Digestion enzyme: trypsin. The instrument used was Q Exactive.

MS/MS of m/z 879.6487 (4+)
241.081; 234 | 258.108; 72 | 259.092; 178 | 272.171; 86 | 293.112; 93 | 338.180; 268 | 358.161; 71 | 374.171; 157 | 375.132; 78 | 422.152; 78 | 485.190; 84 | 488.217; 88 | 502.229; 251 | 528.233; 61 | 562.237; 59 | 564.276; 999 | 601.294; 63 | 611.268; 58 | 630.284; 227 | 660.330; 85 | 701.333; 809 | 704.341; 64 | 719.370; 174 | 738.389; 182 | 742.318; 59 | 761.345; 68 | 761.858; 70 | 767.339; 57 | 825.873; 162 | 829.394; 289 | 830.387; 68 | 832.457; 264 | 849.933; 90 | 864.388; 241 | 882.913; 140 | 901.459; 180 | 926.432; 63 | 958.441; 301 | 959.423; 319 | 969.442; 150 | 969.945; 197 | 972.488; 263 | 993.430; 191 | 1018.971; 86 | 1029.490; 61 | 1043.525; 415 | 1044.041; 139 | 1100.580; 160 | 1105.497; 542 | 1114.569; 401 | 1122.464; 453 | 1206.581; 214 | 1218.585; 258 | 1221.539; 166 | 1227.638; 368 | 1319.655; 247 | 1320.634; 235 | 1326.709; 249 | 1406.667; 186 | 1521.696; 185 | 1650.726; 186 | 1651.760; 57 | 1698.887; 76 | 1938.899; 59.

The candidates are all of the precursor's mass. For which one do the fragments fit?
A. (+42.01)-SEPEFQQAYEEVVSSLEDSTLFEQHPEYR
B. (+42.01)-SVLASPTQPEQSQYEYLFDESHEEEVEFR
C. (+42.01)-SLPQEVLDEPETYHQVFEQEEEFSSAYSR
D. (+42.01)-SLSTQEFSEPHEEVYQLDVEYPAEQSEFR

A. Tally of matched b and y ions: 20 for A, 0 for B, 0 for C and 0 for D.

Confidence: 0.99
Peak identities: b2-H2O+ at 241.081 | int EQ at 258.108 | b2+ at 259.092 | int YE at 293.112 | y2+ at 338.180 | int EEV at 358.161 | int PEF at 374.171 | int YEE at 422.152 | b4+ at 485.190 | int PEFQ at 502.229 | y4+ at 564.276 | y9-NH3++ at 601.294 | int PEFQQ at 630.284 | y10++ at 660.330 | y5+ at 701.333 | b6-H2O+ at 742.318 | y12++ at 761.345 | y13++ at 825.873 | y6+ at 829.394 | y7+ at 958.441 | b8+ at 959.423 | y16++ at 969.442 | y16++ isotope at 969.945 | y17++ at 1018.971 | y8+ at 1105.497 | b9+ at 1122.464 | y9+ at 1218.585 | y10+ at 1319.655 | y11+ at 1406.667 | y12+ at 1521.696 | y13+ at 1650.726